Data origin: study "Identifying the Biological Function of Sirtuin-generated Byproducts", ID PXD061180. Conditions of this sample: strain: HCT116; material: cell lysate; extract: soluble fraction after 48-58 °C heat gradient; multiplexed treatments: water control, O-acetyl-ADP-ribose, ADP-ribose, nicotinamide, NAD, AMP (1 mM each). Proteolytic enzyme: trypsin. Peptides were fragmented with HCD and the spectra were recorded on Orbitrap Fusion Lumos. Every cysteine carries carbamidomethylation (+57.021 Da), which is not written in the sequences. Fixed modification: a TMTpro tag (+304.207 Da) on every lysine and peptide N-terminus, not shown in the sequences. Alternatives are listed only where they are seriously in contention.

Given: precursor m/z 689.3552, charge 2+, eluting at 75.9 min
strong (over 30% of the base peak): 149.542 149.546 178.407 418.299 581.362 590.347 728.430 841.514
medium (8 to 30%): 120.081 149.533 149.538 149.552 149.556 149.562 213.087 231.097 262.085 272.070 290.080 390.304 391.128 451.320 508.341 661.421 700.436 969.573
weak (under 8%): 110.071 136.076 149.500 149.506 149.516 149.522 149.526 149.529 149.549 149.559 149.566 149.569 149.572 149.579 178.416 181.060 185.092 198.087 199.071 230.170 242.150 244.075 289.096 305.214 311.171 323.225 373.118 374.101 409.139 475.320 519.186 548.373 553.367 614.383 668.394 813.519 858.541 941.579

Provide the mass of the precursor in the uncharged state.
Neutral mass: 1376.696 Da; formula: (m/z − 1.00728) × 2.

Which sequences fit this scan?
LYFLQCET
Estimated probability: 95%
Close rivals: nothing close

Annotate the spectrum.
y3 (409.139); b1 (418.299); b2 (581.362); b3 (728.430); b4 (841.514); b5 (969.573); y2-H2O (231.097); y3-H2O (391.128); y4-H2O (519.186); a1 (390.304); a2 (553.367); a3 (700.436); a4 (813.519); a5 (941.579); internal LQ (242.150); internal CE-CO (262.085); internal CE-H2O (272.070); internal QC (289.096); internal CE (290.080); imm. F (120.081); imm. Y (136.076); tag ion (305.214)

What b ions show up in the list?
b1, b2, b3, b4 and b5.

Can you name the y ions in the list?
y3.

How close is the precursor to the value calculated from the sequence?
A theoretical m/z of 689.3558 puts the error at -0.9 ppm.

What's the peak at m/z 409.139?
m/z 409.139 = y3; the last 3 residues (CET), charge 1+.